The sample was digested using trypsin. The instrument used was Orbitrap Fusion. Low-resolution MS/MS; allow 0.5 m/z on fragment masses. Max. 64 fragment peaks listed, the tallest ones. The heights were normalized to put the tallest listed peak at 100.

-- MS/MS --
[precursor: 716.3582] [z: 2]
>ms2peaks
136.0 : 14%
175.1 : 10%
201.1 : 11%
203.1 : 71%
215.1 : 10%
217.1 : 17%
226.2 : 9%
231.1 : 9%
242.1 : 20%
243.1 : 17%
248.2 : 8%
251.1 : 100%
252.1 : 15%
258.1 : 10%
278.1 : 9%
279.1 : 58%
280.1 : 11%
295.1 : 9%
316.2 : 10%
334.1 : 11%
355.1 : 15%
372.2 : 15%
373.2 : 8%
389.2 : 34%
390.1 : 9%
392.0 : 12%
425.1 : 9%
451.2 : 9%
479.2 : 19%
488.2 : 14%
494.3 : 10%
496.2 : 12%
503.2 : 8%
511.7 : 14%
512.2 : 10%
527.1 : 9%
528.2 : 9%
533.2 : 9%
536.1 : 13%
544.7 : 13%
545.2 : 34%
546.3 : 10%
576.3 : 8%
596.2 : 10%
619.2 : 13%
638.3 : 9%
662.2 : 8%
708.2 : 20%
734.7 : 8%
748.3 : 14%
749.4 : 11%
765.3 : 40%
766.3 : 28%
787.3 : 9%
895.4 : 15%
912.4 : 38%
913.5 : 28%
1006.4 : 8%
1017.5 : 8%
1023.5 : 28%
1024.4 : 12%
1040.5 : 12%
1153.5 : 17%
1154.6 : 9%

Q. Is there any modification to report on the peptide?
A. No, there is none to report.

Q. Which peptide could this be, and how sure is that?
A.
1) FMIQFGYGVNQK (confident)

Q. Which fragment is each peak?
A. 389.2 y3, 488.2 y4, 545.2 y5, 708.2 y6, 765.3 y7, 912.4 y8, 1040.5 y9, 1153.5 y10, 279.1 b2, 392.0 b3, 258.1 y2-NH3, 748.3 y7-NH3, 895.4 y8-NH3, 1023.5 y9-NH3, 503.2 b4-NH3, 251.1 a2, 136.0 Imm-Y, 390.1 y3 13C, 546.3 y5 13C, 913.5 y8 13C, 1024.4 y9-NH3 13C, 1154.6 y10 13C

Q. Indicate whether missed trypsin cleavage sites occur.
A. None.